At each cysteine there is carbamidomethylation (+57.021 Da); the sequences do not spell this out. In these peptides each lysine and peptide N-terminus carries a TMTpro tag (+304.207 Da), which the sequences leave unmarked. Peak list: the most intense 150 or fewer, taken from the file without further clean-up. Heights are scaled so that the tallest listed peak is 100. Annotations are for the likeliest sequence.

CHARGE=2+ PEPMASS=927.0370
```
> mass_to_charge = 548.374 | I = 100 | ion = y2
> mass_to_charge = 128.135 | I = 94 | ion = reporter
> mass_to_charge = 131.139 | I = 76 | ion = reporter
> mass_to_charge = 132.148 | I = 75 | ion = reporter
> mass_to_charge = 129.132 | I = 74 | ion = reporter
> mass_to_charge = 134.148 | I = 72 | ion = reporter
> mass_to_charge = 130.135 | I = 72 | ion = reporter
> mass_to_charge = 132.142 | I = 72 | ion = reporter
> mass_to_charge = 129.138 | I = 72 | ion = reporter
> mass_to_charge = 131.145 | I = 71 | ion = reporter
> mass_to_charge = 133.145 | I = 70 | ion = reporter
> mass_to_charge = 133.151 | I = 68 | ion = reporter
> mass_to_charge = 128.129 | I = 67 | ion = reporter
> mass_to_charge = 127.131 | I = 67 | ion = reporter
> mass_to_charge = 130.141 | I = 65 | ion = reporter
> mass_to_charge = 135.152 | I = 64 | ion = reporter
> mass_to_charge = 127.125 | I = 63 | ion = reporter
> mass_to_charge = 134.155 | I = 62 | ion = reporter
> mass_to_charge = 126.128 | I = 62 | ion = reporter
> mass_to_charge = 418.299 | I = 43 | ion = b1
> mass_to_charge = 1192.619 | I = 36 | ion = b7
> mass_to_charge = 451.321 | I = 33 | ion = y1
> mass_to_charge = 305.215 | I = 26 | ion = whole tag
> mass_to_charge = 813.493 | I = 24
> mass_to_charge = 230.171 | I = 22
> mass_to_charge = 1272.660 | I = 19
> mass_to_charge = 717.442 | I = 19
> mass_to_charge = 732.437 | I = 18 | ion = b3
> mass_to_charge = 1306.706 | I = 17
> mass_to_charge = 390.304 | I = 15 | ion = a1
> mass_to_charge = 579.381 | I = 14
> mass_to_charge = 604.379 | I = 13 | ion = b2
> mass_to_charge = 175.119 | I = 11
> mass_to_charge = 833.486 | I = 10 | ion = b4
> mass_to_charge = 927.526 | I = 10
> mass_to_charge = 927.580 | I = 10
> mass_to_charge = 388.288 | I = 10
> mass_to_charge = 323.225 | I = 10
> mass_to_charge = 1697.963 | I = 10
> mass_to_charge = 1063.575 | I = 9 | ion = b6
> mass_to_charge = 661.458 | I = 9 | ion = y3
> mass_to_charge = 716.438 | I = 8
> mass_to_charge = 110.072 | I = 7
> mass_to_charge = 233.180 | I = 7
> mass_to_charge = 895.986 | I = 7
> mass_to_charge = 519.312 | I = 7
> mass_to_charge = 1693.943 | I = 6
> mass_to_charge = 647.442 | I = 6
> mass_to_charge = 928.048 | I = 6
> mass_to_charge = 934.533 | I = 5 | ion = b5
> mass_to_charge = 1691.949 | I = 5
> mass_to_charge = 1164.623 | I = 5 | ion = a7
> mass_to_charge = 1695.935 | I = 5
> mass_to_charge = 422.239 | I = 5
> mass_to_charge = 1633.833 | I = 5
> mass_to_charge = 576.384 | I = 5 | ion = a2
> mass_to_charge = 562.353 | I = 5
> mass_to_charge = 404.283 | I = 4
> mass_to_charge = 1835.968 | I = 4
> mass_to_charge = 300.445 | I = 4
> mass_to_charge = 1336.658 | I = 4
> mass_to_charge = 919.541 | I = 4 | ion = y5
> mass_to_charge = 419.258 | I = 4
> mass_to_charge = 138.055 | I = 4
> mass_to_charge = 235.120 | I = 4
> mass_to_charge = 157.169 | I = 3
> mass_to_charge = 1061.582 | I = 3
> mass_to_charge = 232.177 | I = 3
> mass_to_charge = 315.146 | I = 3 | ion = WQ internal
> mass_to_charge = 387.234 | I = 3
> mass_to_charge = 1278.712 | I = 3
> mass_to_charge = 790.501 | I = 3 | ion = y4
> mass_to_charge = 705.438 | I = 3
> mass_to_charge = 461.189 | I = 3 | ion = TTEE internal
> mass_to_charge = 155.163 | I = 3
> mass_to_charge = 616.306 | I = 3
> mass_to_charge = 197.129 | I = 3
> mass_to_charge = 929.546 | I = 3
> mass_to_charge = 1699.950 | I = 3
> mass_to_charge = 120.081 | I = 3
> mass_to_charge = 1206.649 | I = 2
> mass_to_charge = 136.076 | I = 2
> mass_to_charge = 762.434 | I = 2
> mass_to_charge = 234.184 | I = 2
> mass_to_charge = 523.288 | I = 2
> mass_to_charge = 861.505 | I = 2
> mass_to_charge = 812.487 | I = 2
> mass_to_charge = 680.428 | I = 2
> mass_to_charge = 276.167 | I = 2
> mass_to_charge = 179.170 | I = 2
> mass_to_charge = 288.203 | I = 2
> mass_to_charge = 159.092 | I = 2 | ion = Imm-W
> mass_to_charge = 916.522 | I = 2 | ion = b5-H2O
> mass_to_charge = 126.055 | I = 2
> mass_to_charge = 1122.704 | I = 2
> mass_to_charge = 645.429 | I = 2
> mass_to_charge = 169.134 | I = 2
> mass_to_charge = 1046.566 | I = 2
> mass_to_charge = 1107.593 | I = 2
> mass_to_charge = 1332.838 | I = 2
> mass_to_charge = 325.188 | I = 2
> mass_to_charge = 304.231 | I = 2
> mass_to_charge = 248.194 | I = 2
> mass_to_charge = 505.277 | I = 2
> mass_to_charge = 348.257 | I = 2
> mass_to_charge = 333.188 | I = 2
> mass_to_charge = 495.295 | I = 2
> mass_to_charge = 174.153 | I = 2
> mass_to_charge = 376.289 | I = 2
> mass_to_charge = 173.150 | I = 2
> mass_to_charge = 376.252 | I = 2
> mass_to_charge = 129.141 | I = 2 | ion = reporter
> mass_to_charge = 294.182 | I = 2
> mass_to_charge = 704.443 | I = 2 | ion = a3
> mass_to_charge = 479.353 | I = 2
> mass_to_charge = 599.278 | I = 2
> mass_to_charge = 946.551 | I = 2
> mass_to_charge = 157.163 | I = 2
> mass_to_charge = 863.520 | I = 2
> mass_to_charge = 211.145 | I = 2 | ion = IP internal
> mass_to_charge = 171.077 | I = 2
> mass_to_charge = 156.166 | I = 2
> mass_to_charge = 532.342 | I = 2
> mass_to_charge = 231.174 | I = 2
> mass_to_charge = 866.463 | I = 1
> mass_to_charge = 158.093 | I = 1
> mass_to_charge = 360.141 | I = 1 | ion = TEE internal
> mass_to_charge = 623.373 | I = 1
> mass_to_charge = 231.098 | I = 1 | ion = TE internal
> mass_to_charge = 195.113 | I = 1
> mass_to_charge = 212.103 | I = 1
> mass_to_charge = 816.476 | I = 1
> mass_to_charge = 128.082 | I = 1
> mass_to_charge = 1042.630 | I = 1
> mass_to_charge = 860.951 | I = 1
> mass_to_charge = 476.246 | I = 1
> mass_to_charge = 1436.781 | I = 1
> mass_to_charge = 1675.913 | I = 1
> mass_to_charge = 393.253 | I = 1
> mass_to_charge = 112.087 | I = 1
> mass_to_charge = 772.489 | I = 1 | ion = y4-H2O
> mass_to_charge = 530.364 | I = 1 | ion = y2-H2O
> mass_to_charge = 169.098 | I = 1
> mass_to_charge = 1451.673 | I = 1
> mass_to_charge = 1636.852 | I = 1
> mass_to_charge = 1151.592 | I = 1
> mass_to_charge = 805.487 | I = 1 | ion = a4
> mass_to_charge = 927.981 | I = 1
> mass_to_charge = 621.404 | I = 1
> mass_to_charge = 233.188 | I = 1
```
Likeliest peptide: LWQTTEEIPK (high, 99%)
Modifications: only the fixed ones; Precursor mass error: +0.2 ppm; Matched intensity: 80%; Backbone bonds with an ion: 9 of 9; Protein match: Large ribosomal subunit protein mL37 (MRPL37, Q9BZE1); Residues: 163-172; Organism: Homo sapiens; Stretches of unproven order: none

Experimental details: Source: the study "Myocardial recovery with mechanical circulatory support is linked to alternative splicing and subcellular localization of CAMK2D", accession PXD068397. The origin of the sample is Homo sapiens. Proteins were digested with trypsin. Measurements were performed with Q Exactive HF-X as the instrument. These are deconvoluted peaks, so an ion of higher charge, the precursor included, can appear at its 1+ m/z.